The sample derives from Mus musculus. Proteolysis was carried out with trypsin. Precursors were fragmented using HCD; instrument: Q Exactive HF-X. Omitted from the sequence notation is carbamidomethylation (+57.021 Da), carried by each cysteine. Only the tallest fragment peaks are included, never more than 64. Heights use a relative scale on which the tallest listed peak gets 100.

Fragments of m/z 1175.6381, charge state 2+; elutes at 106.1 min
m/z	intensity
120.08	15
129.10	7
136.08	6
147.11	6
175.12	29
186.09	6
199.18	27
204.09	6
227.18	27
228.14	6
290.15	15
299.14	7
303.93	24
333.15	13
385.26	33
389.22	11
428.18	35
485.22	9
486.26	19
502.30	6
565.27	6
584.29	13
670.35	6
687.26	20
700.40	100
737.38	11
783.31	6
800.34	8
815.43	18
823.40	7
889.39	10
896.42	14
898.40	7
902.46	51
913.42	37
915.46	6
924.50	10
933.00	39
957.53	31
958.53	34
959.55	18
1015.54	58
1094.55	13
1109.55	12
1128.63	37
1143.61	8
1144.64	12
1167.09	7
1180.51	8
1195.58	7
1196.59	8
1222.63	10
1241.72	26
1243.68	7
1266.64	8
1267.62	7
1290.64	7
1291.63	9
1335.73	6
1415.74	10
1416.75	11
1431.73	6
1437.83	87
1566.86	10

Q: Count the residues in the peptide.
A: It has 22 residues.

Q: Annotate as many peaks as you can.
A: y1 = 175.12, y2 = 290.15, y3 = 389.22, y4 = 502.30, y6 = 700.40, y7 = 815.43, y8 = 902.46, y9 = 1015.54, y10 = 1128.63, y11 = 1241.72, y13 = 1437.83, y14 = 1566.86, y17(2+) = 933.00, b2 = 227.18, b5 = 486.26, b7 = 670.35, b9 = 913.42, b11 = 1109.55, b12 = 1222.63, b13 = 1335.73, y17-NH3(2+) = 924.50, a2 = 199.18, int(PSN) = 299.14, int(PSNE) = 428.18

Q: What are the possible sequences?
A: LISGDPSNEPVLLLSDPTLVDR
Match confidence: 0.90
Alternatives: nothing close

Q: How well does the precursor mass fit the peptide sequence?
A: Expected m/z 1175.6287; deviation +8.0 ppm.